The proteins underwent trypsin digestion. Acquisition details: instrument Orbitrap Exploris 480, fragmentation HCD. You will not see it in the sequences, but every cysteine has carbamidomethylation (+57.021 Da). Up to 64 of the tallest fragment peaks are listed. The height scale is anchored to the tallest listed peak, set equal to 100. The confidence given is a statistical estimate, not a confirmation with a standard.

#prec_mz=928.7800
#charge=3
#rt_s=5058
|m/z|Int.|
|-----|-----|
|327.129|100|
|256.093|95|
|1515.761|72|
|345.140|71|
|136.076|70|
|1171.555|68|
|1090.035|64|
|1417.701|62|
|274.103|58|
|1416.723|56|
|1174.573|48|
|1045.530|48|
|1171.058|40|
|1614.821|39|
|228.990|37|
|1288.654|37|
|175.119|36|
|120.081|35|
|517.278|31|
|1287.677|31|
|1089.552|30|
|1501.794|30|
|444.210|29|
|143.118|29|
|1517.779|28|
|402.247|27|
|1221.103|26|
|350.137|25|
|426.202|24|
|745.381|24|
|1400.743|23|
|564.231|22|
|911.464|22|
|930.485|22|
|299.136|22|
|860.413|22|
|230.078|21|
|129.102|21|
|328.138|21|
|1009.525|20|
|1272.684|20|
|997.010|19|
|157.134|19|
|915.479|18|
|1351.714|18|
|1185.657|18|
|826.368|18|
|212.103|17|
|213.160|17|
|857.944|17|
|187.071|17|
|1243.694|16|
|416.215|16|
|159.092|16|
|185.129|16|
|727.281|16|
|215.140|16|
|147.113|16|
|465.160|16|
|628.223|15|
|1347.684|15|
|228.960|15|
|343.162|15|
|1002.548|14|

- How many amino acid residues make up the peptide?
  25 residues.

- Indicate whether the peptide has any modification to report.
  No, nothing to report.

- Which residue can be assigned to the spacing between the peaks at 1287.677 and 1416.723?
  The match is glutamate (E): gap 129.046, residue mass 129.043.

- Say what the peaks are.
  175.119 -> y1, 402.247 -> y3, 517.278 -> y4, 745.381 -> y6, 860.413 -> y7, 1045.530 -> y9, 1174.573 -> y10, 1287.677 -> y11, 1416.723 -> y12, 1515.761 -> y13, 1614.821 -> y14, 1089.552 -> y19++, 1171.058 -> y20++, 274.103 -> b3, 345.140 -> b4, 444.210 -> b5, 256.093 -> b3-H2O, 327.129 -> b4-H2O, 426.202 -> b5-H2O, 416.215 -> a5, 187.071 -> internal-GE, 343.162 -> internal-DIN, 350.137 -> internal-YGE, 465.160 -> internal-GEYD, 136.076 -> Y immonium, 1171.555 -> y20++ isotope

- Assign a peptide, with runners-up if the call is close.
  1. DGTAVYGEYDVVVEIEGKDLDDINR: very high, 99%

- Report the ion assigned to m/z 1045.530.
  m/z 1045.530 is due to y9, that is, the last 9 residues (GKDLDDINR), charge 1+.